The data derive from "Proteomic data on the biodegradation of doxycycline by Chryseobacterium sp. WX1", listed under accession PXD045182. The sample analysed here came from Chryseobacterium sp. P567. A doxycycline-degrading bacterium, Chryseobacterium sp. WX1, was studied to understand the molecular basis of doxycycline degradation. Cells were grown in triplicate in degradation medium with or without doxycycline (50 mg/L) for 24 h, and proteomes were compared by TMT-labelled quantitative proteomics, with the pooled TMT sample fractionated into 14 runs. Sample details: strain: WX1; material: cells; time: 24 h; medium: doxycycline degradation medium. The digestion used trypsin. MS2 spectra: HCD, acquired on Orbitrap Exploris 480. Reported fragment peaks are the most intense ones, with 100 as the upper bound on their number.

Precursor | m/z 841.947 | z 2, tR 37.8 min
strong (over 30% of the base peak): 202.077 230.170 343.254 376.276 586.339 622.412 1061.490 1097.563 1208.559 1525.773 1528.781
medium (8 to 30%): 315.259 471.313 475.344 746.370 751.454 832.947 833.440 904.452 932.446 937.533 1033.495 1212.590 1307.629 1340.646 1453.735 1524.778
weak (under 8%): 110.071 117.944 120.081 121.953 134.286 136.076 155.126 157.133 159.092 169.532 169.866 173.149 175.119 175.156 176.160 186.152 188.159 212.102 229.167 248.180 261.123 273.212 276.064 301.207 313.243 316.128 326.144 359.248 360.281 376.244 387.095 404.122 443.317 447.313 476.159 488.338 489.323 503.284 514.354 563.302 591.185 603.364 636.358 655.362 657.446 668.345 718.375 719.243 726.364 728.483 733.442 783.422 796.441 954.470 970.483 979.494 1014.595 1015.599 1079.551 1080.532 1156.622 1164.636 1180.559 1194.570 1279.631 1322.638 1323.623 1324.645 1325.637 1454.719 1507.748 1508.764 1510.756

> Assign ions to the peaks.
- cleaved tag, 230.170
- y1+, 376.276
- b3+, 586.339
- b6+, 1061.490
- b1+, 343.254
- y6+, 1097.563
- y3+, 622.412
- b7+, 1208.559
- a1+, 315.259
- b8+, 1307.629
- b2+, 471.313
- y2+, 475.344
- y8+, 1340.646
- b4+, 746.370
- y4+, 751.454
- y7+, 1212.590
- b5+, 932.446
- precursor-NH3++, 833.440
- y5+, 937.533
- a5+, 904.452
- a6+, 1033.495
- precursor-H2O++, 832.947
- a4+, 718.375
- immonium F, 120.081
- a7+, 1180.559
- y8-NH3+, 1323.623
- a8+, 1279.631
- immonium W, 159.092
- a2+, 443.317
- int(DC[+57.0215]WE), 591.185
- int(C[+57.0215]WE), 476.159
- y4-H2O+, 733.442
- y8-H2O+, 1322.638
- int(QDC[+57.0215]), 404.122
- int(WE), 316.128
- y6-H2O+, 1079.551
- y1-NH3+, 359.248
- int(DC[+57.0215]), 276.064
- y7-H2O+, 1194.570
- y6-NH3+, 1080.532

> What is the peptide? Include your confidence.
[+229.1629]-LQDC[+57.0215]WEFVK[+229.1629] [0.90]

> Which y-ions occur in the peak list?
y1, y2, y3, y4, y5, y6, y7 and y8.